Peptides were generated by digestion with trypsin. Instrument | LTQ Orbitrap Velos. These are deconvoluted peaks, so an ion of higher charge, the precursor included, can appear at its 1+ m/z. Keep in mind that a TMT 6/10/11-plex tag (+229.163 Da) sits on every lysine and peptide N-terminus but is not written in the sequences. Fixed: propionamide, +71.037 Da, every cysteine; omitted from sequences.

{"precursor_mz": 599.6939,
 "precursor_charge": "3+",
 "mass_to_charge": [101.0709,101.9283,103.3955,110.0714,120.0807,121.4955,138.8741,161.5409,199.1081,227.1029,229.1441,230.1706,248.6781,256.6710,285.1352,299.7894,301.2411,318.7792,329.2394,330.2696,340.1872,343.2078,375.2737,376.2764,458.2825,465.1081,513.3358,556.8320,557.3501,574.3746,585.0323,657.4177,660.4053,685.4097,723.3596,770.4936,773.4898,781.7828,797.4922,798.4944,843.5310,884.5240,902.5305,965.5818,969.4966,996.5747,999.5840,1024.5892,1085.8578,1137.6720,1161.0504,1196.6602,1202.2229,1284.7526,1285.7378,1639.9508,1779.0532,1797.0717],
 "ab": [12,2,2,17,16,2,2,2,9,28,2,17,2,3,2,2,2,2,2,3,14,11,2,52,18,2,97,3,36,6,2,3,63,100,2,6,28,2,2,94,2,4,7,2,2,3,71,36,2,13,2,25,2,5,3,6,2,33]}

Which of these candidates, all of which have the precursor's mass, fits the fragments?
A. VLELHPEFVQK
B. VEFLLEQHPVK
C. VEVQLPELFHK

(C)
Matched b and y ions: 2 for A, 3 for B and 14 for C.

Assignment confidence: 0.99
Ion assignments: 101.0709 = immonium Q, 110.0714 = immonium H, 120.0807 = immonium F, 199.1081 = internal PE-28, 227.1029 = internal PE, 230.1706 = tag ion, 285.1352 = internal FH, 301.2411 = a1, 329.2394 = b1, 340.1872 = internal LPE, 376.2764 = y1, 458.2825 = b2, 513.3358 = y2, 557.3501 = b3, 657.4177 = a4, 660.4053 = y3, 685.4097 = b4, 770.4936 = a5, 773.4898 = y4, 798.4944 = b5, 884.5240 = y5-18, 902.5305 = y5, 999.5840 = y6, 1024.5892 = b7, 1137.6720 = b8, 1284.7526 = b9, 1797.0717 = precursor